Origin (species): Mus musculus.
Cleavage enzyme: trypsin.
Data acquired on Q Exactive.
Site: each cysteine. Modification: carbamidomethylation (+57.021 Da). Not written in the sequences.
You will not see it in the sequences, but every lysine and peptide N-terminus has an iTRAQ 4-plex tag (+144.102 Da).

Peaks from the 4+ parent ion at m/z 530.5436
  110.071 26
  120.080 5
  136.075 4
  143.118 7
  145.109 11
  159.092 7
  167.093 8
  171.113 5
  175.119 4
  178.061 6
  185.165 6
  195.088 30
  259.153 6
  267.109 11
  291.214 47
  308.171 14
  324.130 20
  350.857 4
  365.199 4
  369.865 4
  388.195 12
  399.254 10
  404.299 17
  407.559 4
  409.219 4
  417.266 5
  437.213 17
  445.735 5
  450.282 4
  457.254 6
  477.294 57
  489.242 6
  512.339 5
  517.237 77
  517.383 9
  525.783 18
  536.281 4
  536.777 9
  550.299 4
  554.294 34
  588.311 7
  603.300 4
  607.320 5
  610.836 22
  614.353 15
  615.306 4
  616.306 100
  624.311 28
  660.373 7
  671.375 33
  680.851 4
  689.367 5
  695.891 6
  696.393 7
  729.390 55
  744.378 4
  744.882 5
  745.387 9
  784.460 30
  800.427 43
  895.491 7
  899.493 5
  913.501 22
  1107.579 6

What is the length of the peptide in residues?
Residues: 16.

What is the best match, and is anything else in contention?
NEEVLAVLGHELGHWK (confidence 0.99)

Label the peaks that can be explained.
imm. H (110.071); AV-CO internal (143.118); intact tag (145.109); imm. W (159.092); GH-CO internal (167.093); AV internal (171.113); GH internal (195.088); b1+ (259.153); HE internal (267.109); y1+ (291.214); LGH internal (308.171); GHE internal (324.130); y7+++ (350.857); y8+++ (369.865); b2+ (388.195); y9+++ (407.559); LGHE internal (437.213); y6++ (457.254); y2+ (477.294); a3+ (489.242); b3+ (517.237); y7++ (525.783); y8++ (554.294); a4+ (588.311); y9++ (610.836); y3+ (614.353); b4+ (616.306); y10++ (660.373); y4+ (671.375); y11++ (695.891); y11++ M+1 (696.393); b5+ (729.390); y5+ (784.460); b6+ (800.427); y6-H2O+ (895.491); b7+ (899.493); y6+ (913.501); y8+ (1107.579)

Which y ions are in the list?
y1, y2, y3, y4, y5, y6, y7, y8, y9, y10 and y11.

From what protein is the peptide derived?
CAAX prenyl protease 1 homolog (Zmpste24, Q80W54), residues 326 to 341.